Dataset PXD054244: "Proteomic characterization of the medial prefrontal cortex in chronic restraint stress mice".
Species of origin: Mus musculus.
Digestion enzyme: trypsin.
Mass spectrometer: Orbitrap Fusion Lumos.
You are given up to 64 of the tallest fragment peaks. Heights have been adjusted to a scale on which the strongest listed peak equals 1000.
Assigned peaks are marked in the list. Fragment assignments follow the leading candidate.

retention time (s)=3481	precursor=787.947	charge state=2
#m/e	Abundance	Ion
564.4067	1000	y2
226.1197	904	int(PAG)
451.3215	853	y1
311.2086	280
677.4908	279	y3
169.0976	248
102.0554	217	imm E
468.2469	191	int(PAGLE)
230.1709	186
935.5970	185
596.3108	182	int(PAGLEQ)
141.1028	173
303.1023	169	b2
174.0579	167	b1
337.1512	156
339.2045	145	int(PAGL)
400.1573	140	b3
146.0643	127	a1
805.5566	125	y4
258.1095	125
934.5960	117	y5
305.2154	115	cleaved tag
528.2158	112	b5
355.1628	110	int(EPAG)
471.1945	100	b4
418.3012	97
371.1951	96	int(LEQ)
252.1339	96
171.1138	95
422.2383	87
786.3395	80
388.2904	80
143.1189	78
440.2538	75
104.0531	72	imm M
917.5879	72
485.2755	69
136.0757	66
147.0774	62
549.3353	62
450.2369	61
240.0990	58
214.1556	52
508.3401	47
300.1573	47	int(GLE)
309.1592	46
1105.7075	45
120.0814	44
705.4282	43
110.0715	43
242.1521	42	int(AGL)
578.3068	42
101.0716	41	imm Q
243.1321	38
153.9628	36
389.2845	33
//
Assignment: (ac)-MEPAGLEQILK(tmtpro)
Posterior probability: 99%
Other possibilities: n/a
Elemental formula: C64[13C]7H120N14[15N]2O21S | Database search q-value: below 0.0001 | Source protein: Importin-4 (Ipo4, Q8VI75)